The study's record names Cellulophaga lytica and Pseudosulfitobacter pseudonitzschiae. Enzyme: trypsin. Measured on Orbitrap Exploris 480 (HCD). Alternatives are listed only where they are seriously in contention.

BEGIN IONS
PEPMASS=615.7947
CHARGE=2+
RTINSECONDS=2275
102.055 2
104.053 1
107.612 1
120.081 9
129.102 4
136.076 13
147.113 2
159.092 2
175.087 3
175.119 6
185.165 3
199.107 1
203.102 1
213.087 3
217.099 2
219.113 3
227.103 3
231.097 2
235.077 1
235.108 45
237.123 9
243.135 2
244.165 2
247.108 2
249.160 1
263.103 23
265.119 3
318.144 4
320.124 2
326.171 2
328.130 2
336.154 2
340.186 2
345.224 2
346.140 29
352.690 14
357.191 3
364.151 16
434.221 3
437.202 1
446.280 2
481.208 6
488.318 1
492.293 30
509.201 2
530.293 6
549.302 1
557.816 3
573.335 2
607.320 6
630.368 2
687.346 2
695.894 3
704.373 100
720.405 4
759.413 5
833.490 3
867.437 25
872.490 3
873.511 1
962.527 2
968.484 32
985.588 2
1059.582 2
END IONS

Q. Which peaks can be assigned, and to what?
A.
175.12  y1+ +R
345.22  y3+ +GL
492.29  y4+ +F
607.32  y5+ +D
704.37  y6+ +P
352.69  y6++
867.44  y7+ +Y
434.22  y7++
968.48  y8+ +T
263.10  b2+ +DF
364.15  b3+ +T
687.35  y6-NH3+
346.14  b3-H2O+
509.20  b4-H2O+
235.11  a2+
336.15  a3+
213.09  PD internal
237.12  TY-CO internal
247.11  TY-H2O internal
265.12  TY internal
320.12  DFG internal
120.08  Imm-F
136.08  Imm-Y

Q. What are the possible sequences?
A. DFTYPDFGLR
Conf.: 99%
Alternative assignments: none

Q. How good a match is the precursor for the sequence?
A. theoretical_mz=615.7931; error=+2.6 ppm.

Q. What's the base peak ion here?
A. That peak, m/z 704.373, is y6+: the last 6 residues (PDFGLR), charge 1+.

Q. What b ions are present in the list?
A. b2 and b3.